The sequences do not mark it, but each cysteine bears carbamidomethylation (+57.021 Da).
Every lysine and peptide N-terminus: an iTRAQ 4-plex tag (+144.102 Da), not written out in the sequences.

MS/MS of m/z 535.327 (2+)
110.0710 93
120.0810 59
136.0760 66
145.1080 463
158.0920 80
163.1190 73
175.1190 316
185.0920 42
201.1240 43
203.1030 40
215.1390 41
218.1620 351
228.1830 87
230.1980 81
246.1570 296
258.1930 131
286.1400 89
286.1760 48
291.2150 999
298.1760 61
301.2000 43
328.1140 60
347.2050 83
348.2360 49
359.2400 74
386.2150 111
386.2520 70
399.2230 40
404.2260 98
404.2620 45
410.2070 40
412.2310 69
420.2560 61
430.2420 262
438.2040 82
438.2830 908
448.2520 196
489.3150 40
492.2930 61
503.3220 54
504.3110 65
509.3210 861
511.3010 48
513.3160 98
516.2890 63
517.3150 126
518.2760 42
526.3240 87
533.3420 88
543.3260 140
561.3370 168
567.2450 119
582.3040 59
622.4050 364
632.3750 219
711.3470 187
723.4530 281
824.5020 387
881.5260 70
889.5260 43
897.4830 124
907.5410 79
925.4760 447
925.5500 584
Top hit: TTTLAFK
How sure: confident, 99%
Other candidates: none
PTMs: only the fixed ones
Intensity explained: 61%
Neutral mass: 1068.639 Da
Peak labels:
* 120.08 = imm. F
* 145.11 = tag ion
* 185.09 = int TT-H2O
* 203.10 = int TT
* 215.14 = int TL
* 218.16 = a1
* 246.16 = b1
* 286.18 = int TLA
* 291.22 = y1
* 347.21 = b2
* 420.26 = a3
* 430.24 = b3-H2O
* 438.28 = y2
* 448.25 = b3
* 492.29 = y3-NH3
* 509.32 = y3
* 526.32 = precursor-H2O++
* 533.34 = a4
* 543.33 = b4-H2O
* 561.34 = b4
* 622.41 = y4
* 632.38 = b5
* 723.45 = y5
* 824.50 = y6

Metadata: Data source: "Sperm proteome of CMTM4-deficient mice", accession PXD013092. The analysed material came from Mus musculus. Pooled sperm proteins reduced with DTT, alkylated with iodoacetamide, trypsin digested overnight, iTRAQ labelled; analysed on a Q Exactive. Experimental condition: material: sperm; itraq mix: Cmtm4 knockout and wild type. Protease for the digest: trypsin. Note that the instrument was Q Exactive.